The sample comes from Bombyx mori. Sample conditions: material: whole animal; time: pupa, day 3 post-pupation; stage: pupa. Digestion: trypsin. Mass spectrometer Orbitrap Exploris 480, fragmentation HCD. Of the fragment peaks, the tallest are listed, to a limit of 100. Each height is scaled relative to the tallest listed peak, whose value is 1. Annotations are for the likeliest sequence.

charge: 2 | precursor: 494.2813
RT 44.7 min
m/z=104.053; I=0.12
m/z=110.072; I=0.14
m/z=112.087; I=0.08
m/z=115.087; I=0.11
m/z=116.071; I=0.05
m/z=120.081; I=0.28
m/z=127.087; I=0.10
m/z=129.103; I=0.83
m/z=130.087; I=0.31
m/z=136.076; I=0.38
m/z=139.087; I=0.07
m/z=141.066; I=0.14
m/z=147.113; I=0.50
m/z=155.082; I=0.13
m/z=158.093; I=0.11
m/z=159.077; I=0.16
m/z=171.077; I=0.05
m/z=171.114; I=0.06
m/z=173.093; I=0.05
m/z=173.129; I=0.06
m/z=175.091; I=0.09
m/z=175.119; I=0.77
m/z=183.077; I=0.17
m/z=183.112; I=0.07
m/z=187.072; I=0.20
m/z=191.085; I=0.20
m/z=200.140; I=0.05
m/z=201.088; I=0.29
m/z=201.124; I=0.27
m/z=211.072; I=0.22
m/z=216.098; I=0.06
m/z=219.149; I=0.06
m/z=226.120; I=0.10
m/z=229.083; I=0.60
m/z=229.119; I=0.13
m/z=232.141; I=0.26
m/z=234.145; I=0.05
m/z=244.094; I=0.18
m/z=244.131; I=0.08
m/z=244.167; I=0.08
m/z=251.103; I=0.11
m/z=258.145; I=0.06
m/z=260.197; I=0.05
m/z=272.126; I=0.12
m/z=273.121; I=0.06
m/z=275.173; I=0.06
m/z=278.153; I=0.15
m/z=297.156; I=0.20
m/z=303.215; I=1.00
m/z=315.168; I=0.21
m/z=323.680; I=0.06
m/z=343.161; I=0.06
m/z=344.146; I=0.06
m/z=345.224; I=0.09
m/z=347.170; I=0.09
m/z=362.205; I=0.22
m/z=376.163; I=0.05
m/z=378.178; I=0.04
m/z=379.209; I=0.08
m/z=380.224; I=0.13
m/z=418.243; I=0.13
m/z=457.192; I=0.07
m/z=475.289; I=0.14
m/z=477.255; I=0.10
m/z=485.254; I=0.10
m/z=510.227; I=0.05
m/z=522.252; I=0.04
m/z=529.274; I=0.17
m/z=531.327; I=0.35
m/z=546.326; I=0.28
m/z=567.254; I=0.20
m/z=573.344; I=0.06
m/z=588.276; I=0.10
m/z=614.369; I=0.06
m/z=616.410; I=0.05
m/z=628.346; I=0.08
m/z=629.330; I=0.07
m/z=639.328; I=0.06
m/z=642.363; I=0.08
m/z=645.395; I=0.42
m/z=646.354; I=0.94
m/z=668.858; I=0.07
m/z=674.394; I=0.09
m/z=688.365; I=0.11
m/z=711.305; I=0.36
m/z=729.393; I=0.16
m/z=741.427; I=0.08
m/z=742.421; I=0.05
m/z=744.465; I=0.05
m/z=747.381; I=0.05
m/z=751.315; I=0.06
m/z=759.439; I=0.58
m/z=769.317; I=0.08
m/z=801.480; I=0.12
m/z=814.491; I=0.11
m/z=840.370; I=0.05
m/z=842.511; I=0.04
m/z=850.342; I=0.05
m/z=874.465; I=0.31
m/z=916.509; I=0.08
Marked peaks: {"y1 +K": 147.113, "y2 +Q": 275.173, "y3 +S": 362.205, "y4 +I": 475.289, "y5 +A": 546.326, "y6 +V": 645.395, "y7 +V": 744.465, "y8 +G": 801.480, "y9 +D": 916.509, "b2 +AD": 187.072, "b3 +G": 244.094, "b4 +V": 343.161, "y1-H2O": 129.103, "y1-NH3": 130.087, "y2-NH3": 258.145, "a2": 159.077, "a3": 216.098, "a4": 315.168}
Best hit: ADGVVAISQK (high, 90%)
Formula: C42H74N12O15 | Monoisotopic mass: 986.5397 Da | Intensity explained: 24% | Cleavages seen: 9 of 9 | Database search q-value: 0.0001 | Stretches of unproven order: none